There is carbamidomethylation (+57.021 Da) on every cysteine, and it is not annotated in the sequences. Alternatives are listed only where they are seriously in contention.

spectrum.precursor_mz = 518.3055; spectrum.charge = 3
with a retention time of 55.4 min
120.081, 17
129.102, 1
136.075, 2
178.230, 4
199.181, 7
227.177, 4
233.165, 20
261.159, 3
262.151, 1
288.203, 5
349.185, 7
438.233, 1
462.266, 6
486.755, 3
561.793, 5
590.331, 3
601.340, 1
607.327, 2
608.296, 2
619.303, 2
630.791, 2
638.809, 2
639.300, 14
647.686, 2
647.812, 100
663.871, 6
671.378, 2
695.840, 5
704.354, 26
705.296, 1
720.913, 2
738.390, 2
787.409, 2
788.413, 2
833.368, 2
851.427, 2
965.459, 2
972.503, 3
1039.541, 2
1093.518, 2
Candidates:
#1 LLLIQPHHTPDLR [0.90]
Share of listed intensity explained: 12% | Cleavages seen: 7 of 12 | Cleavage: one end was not made by the enzyme | Stretches of unproven order: I4-Q5, T9-D11, L12-R13
Ion assignments: 288.203 y2 | 601.340 y5 | 738.390 y6 | 438.233 y7++ | 972.503 y8 | 486.755 y8++ | 607.327 y10++ | 663.871 y11++ | 227.177 b2 | 199.181 a2

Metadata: Protease: trypsin. MS instrument: Orbitrap Fusion Lumos | fragmentation: HCD.